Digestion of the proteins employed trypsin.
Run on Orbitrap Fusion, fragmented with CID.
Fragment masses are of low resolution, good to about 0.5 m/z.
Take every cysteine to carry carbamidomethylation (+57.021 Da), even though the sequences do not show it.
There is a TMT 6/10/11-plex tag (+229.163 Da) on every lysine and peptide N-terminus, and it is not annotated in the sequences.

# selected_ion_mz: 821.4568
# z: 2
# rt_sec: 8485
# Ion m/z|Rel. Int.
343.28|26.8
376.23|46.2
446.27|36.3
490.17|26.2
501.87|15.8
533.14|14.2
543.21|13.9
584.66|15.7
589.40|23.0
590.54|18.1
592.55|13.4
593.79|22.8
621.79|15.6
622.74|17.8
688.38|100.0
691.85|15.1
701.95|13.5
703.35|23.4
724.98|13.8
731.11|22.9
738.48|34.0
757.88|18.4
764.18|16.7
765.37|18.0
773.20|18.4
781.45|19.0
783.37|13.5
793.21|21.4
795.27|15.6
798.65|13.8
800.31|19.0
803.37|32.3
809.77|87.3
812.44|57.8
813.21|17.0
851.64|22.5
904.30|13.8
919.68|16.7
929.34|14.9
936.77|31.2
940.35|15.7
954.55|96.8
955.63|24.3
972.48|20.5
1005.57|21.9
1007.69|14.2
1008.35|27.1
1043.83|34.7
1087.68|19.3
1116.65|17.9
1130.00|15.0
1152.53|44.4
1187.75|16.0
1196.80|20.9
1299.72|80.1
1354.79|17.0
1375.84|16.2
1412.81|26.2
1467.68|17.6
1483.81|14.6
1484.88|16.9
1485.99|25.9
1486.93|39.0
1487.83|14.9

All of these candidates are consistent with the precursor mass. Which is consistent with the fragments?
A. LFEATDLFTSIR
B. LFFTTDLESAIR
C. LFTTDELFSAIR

B, which is LFFTTDLESAIR. Per candidate, the matched b and y ions number 7 for A, 14 for B and 10 for C.

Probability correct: 99%
Assignments:
* 343.28 = b1
* 446.27 = y4
* 688.38 = y6
* 738.48 = b4
* 803.37 = y7
* 812.44 = parent-H2O++
* 954.55 = b6
* 955.63 = b6 isotope
* 1005.57 = y9
* 1152.53 = y10
* 1299.72 = y11
* 1354.79 = b10
* 1467.68 = b11